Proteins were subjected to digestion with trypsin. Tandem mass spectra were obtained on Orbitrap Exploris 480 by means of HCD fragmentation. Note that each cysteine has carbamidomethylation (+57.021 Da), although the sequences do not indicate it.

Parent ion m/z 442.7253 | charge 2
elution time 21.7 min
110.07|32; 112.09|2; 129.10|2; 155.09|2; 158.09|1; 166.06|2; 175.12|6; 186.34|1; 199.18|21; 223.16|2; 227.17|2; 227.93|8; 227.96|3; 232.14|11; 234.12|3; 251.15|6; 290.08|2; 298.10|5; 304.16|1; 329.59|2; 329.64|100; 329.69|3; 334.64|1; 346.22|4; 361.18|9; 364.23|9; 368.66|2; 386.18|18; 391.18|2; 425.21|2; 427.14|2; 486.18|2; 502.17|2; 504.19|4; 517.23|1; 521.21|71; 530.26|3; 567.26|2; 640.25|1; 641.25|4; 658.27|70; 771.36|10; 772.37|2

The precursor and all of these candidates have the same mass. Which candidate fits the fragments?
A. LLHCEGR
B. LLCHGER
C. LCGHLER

A fits best. Matched b and y ions: 10 for A, 8 for B and 4 for C.

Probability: 0.99
Matched peaks:
  110.07 H immonium
  112.09 R-17 immonium
  158.09 y1-17
  175.12 y1
  199.18 a2
  223.16 internal-LH-28
  227.17 b2
  232.14 y2
  251.15 internal-LH
  290.08 internal-CE
  298.10 internal-HC
  329.64 y5^2+
  346.22 b3-18
  361.18 y3
  364.23 b3
  386.18 y6^2+
  427.14 internal-HCE
  504.19 y4-17
  521.21 y4
  641.25 y5-17
  658.27 y5
  771.36 y6